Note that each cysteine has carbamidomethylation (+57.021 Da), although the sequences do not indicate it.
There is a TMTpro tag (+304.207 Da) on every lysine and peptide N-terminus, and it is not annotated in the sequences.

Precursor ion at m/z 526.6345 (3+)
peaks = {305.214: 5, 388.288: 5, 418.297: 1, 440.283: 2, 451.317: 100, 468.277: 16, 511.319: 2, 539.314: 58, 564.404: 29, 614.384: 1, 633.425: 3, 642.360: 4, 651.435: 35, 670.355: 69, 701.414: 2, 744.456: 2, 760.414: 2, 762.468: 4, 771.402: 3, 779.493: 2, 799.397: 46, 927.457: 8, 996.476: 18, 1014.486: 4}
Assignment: YAMEQSIK (0.99)
Modified residues: only the fixed ones; Chemical formula: C58[13C]14H118N12[15N]4O20S; Theoretical neutral mass: 1576.8780 Da; Precursor mass error: +2.3 ppm; From protein: Poly(U)-binding-splicing factor PUF60 (PUF60, Q9UHX1); Protein positions: 73-80; Organism: Homo sapiens; Observed mass: 1576.882 Da; Order taken from the database: none
Labelled peaks: intact tag 305.21; a1 440.28; y1 451.32; b1 468.28; a2 511.32; b2 539.31; y2 564.40; y3-H2O 633.43; a3 642.36; y3 651.44; b3 670.36; y4-NH3 762.47; a4 771.40; y4 779.49; b4 799.40; b5 927.46; b6-H2O 996.48; b6 1014.49

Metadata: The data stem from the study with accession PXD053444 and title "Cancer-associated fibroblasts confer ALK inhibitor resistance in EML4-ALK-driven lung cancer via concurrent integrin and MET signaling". The sample under study is from Homo sapiens. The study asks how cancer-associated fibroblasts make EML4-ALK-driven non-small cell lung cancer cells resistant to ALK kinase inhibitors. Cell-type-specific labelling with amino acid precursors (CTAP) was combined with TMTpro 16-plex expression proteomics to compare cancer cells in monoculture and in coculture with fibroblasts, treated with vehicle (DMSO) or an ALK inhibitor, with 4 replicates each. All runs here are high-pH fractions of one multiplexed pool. Recorded for this sample: run type: fraction series; extract: whole proteome (no phospho-enrichment); tmt channels: vehicle (DMSO) or ALK inhibitor (AL1), monoculture or coculture with fibroblasts, 4 replicates each; fraction: 16. Peptides were produced with trypsin as the protease. Instrument of acquisition: Q Exactive.